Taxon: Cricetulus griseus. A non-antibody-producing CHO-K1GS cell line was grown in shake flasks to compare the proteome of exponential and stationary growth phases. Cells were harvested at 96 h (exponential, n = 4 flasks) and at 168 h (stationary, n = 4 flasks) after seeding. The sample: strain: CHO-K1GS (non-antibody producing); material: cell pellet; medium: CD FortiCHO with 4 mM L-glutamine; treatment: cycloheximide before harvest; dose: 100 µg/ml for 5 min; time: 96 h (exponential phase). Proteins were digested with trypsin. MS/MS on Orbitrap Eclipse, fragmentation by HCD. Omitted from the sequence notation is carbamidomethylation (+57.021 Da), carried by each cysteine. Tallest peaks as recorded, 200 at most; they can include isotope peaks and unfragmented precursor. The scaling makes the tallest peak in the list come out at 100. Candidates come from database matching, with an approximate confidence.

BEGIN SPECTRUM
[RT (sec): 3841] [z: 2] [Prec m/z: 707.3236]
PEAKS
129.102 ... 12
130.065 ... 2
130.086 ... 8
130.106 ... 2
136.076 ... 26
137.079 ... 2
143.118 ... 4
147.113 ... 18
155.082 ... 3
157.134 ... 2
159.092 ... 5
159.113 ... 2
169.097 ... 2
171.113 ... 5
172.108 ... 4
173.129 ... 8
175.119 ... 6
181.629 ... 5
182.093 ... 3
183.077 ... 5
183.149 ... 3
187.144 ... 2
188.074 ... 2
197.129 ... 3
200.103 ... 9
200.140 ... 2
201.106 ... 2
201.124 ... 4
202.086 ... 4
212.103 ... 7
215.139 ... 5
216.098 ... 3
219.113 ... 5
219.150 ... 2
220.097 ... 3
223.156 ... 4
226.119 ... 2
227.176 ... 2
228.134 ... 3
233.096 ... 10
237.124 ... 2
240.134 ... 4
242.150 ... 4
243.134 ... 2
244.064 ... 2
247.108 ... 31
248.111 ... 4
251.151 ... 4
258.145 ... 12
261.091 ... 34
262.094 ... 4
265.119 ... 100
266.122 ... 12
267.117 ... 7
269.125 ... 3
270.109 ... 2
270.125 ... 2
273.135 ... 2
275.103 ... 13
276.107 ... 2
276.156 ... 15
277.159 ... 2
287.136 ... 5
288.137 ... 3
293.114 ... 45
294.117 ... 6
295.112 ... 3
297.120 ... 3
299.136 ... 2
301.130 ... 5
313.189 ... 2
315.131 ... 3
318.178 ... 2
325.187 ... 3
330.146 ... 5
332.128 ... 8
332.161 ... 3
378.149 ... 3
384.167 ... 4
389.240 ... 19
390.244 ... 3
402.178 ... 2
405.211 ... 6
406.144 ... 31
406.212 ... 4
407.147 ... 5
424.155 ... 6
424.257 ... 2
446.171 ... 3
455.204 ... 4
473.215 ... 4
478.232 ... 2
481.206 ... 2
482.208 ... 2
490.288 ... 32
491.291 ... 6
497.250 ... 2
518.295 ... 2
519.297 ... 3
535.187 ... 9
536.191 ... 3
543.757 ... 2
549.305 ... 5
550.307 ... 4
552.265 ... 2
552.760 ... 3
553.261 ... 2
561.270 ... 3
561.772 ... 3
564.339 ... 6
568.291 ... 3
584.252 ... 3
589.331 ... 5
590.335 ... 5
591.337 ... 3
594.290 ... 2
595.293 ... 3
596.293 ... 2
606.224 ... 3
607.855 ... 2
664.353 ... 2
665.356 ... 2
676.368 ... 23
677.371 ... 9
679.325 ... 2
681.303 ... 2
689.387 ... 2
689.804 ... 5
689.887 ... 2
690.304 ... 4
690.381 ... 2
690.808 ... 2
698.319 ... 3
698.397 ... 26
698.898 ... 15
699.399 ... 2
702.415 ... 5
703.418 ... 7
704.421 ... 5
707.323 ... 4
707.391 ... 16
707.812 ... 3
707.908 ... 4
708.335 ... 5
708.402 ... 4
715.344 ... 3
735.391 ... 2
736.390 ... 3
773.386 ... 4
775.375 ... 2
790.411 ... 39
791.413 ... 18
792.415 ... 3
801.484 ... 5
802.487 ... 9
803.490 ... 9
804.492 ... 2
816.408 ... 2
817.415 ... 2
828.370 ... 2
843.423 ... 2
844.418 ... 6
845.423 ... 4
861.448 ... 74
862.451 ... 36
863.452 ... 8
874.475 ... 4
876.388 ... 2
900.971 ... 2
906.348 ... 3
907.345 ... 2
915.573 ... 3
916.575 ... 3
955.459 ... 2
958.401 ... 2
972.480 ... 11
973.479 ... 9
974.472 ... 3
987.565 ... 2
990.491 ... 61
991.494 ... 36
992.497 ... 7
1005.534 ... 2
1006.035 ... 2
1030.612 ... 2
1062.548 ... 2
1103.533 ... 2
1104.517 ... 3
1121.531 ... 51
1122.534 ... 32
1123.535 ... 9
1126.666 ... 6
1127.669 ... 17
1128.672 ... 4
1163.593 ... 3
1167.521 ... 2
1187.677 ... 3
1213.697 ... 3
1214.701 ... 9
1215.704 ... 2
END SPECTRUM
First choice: EYMEANWTLEK
Probability: 0.99
Modified residues: none | Elemental formula: C63H92N14O21S | Calculated monoisotopic mass: 1412.6282 Da | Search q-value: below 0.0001 | Protein: Nuclear pore complex protein (Nup107, G3GY25) | Protein's organism: Cricetulus griseus
Ion assignments: y1-H2O 129.102; y1-NH3 130.086; y1-H2O isotope 130.106; immonium Y 136.076; immonium Y isotope 137.079; y1 147.113; immonium W 159.092; TL-CO internal 187.144; TL-H2O internal 197.129; TL internal 215.139; ME-CO internal 233.096; LE internal 243.134; y2-H2O 258.145; ME internal 261.091; ME internal isotope 262.094; a2 265.119; a2 isotope 266.122; YM-CO internal 267.117; WT-H2O internal 270.125; NW-CO internal 273.135; b2-H2O 275.103; b2-H2O isotope 276.107; y2 276.156; y2 isotope 277.159; WT internal 288.137; b2 293.114; b2 isotope 294.117; YM internal 295.112; EAN-H2O internal 297.120; NW internal 301.130; EAN internal 315.131; MEA internal 332.128; NWT-H2O internal 384.167; y3 389.240; y3 isotope 390.244; NWT internal 402.178; b3-H2O 406.144; b3-H2O isotope 407.147; b3 424.155; MEAN internal 446.171; ANWT internal 473.215; y4 490.288; y4 isotope 491.291; b4-H2O 535.187; b4-H2O isotope 536.191; y9-H2O^2 552.265; y9-NH3^2 552.760; y9-NH3^2 isotope 553.261; y9^2 561.270; y9^2 isotope 561.772; b5-H2O 606.224; y5 676.368; y5 isotope 677.371; p-H2O^2 698.319; p^2 707.323; y6-NH3 773.386; y6 790.411; y6 isotope 791.413; y6 2nd isotope 792.415; y7-NH3 844.418; y7-NH3 isotope 845.423; y7 861.448; y7 isotope 862.451; y7 2nd isotope 863.452; b7-H2O 906.348; b7-H2O isotope 907.345; y8-H2O 972.480; y8-H2O isotope 973.479; y8 990.491; y8 isotope 991.494; y8 2nd isotope 992.497; y9 1121.531; y9 isotope 1122.534; y9 2nd isotope 1123.535